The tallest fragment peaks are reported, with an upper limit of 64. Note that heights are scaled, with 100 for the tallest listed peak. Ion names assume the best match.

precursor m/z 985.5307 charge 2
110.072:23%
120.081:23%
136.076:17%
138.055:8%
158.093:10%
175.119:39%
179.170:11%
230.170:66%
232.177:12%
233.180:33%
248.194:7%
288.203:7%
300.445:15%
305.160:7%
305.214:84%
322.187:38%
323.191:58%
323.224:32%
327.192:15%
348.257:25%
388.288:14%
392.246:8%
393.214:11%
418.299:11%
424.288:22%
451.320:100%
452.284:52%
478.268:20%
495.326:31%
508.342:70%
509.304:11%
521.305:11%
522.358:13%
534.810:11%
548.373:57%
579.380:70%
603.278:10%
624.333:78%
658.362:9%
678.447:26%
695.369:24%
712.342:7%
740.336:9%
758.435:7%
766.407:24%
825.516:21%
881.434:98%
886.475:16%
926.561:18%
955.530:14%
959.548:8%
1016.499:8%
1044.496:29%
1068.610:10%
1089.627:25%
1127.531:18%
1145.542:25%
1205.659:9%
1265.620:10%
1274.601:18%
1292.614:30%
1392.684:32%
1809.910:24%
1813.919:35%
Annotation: [(451.32, "y1 +K[TMTpro]"), (508.34, "y2 +G"), (579.38, "y3 +A"), (678.45, "y4 +V"), (825.52, "y5 +F"), (926.56, "y6 +T"), (1089.63, "y7 +Y"), (452.28, "b1 +[TMTpro]-F"), (509.30, "b2 +G"), (624.33, "b3 +D"), (695.37, "b4 +A"), (766.41, "b5 +A"), (881.43, "b6 +D"), (1044.50, "b7 +Y"), (1145.54, "b8 +T"), (1292.61, "b9 +F"), (1127.53, "b8-H2O"), (1274.60, "b9-H2O"), (424.29, "a1"), (1016.50, "a7"), (120.08, "immonium F"), (136.08, "immonium Y"), (305.21, "cleaved tag")]
Interpretation: [TMTpro]-FGDAADYTFVAGK[TMTpro] (prob. 99%)
PTMs: a TMTpro tag on the N-terminus and a TMTpro tag on K13
Formula: C79[13C]14H138N16[15N]4O26
Error: +1.3 ppm
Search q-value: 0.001
Species: Homo sapiens
Peptide ends: one end was not made by the enzyme
Residues the ladder does not order: none

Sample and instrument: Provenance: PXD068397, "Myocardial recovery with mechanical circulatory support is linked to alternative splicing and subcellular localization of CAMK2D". Organism of origin: Homo sapiens. Proteins were digested with trypsin. The measurements were made on Q Exactive HF-X. Fragment m/z values are singly charged equivalents where a charge could be assigned, and as recorded otherwise.